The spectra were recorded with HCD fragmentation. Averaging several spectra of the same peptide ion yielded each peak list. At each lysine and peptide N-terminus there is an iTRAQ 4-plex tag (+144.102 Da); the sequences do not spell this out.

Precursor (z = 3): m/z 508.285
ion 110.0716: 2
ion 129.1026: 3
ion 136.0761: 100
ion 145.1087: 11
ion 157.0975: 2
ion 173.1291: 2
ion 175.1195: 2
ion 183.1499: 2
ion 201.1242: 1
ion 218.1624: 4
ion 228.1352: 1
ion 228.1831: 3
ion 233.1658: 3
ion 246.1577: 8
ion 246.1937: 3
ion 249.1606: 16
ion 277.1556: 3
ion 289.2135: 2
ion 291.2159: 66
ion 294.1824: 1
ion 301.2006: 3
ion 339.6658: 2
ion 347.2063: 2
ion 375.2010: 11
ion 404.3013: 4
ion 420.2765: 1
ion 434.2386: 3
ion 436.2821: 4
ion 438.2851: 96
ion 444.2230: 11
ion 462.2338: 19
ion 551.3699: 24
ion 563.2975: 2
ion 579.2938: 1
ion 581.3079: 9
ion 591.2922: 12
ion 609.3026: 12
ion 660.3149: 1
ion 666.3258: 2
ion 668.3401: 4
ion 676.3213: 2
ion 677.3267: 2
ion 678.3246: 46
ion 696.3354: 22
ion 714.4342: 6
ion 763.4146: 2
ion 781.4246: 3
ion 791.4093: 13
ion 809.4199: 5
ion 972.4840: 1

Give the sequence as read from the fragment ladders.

The uncharged mass of the precursor at m/z 508.285 (3+) is 1521.833 Da.

y series | from C-terminus | start H2O + H+ (19.018):
y1 291.2159: +272.1981 = K(+144.10)
y2 438.2851: +147.0692 = F
y3 551.3699: +113.0848 = L/I
y4 714.4342: +163.0643 = Y
Gap between the last y ion and the whole peptide (MH+): 808.41 = residues not identified by this step

Beginning at a proton (1.007), read the b ions from the N-terminus:
b1 246.1577: +245.1504 = T with the terminal +144.10
b2 375.2010: +129.0433 = E
b3 462.2338: +87.0328 = S
b4 609.3026: +147.0688 = F
b5 696.3354: +87.0328 = S
b6 809.4199: +113.0845 = L/I
b7 972.4840: +163.0641 = Y
Whole peptide (MH+, less water) minus the last b ion: 532.35 = residues not identified by this step

Match = TESFSLYIFK, mass (calc.) = 1521.832 Da. The mass differences alone cannot distinguish L from I.

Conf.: 99%
Assigned peaks: {"imm Y": 136.08, "tag ion": 145.11, "int(SL-CO)": 173.13, "int(SL)": 201.12, "a1": 218.16, "b1": 246.16, "int(LY-CO)": 249.16, "int(LY)": 277.16, "y1": 291.22, "a2": 347.21, "b2": 375.20, "y2-H2O": 420.28, "a3": 434.24, "y2": 438.29, "b3-H2O": 444.22, "b3": 462.23, "y3": 551.37, "a4": 581.31, "b4-H2O": 591.29, "b4": 609.30, "a5": 668.34, "b5-H2O": 678.32, "b5": 696.34, "y4": 714.43, "a6": 781.42, "b6-H2O": 791.41, "b6": 809.42, "b7": 972.48}